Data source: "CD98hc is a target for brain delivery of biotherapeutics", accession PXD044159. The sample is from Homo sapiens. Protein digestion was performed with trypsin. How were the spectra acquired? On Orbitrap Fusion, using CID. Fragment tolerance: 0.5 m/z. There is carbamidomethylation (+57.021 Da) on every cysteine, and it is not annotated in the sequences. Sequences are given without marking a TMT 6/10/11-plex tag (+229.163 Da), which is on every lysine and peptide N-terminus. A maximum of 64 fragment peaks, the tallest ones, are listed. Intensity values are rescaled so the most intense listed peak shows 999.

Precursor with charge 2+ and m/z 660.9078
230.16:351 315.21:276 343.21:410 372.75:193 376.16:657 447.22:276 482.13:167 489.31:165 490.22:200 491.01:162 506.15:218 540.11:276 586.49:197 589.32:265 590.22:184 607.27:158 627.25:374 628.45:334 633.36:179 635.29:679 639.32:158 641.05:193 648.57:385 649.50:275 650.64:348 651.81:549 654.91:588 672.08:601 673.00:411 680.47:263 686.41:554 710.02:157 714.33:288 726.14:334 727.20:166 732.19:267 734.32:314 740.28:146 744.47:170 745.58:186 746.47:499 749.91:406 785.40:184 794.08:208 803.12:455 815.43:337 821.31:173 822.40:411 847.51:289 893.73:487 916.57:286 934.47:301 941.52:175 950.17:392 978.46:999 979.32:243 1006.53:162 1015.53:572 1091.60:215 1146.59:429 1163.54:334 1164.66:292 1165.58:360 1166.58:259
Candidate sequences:
  IYEVLSVIR	0.99
Mods: only the fixed ones
Precursor error: -0.4 ppm
Explained intensity: 32%
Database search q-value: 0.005
Protein: Dihydropyrimidinase-related protein 2 (DPYSL2, Q16555)
Position in protein: 181-189
Organism: Homo sapiens
Order not shown by the fragments: V7-I8
Annotation:
m/z 686.41: y6
m/z 815.43: y7
m/z 978.46: y8
m/z 343.21: b1
m/z 506.15: b2
m/z 635.29: b3
m/z 734.32: b4
m/z 847.51: b5
m/z 934.47: b6
m/z 1146.59: b8
m/z 916.57: b6-H2O
m/z 1015.53: b7-H2O
m/z 315.21: a1
m/z 607.27: a3
m/z 651.81: precursor-H2O++
m/z 979.32: y8 isotope